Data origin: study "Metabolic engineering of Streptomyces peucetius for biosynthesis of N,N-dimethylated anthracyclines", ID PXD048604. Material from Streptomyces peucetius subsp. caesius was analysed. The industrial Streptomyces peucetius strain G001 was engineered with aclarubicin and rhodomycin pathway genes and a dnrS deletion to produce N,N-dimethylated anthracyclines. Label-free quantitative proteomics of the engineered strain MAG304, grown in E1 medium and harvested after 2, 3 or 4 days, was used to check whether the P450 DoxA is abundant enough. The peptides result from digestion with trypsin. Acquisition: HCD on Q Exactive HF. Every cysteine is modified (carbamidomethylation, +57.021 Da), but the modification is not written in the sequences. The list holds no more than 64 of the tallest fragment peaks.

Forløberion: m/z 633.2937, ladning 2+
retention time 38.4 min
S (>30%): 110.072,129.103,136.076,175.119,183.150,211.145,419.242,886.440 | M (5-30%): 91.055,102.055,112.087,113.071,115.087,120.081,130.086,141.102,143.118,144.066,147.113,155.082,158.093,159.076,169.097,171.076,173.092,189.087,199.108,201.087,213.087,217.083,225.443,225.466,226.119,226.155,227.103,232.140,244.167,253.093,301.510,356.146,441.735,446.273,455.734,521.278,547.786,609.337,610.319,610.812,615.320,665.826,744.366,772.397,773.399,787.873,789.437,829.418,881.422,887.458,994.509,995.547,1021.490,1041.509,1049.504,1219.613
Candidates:
1. DTYGGYYTLGR | 99%
Formula: C57H80N14O19
Calculated mass: 1264.5724 Da
Mass error: +0.3 ppm
Explained intensity: 29%
Bonds covered: 8 of 10
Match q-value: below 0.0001
Source protein: Geranylgeranyl reductase family protein (OGH68_21175, A0ABY6I9P1)
Residues: 359-369
Protein's organism: Streptomyces peucetius
Assignments:
m/z 112.087: immonium R-NH3
m/z 136.076: immonium Y
m/z 158.093: y1-NH3
m/z 175.119: y1
m/z 189.087: a2
m/z 217.083: b2
m/z 232.140: y2
m/z 446.273: y4
m/z 609.337: y5
m/z 772.397: y6
m/z 829.418: y7
m/z 886.440: y8
m/z 1049.504: y9
Probable co-eluting peptide: PLIPEEPQIHESAQGPR (3+), giving b2 211.145, y6 615.320, y7 744.366, y8 881.422, y9 994.509, y11 1219.613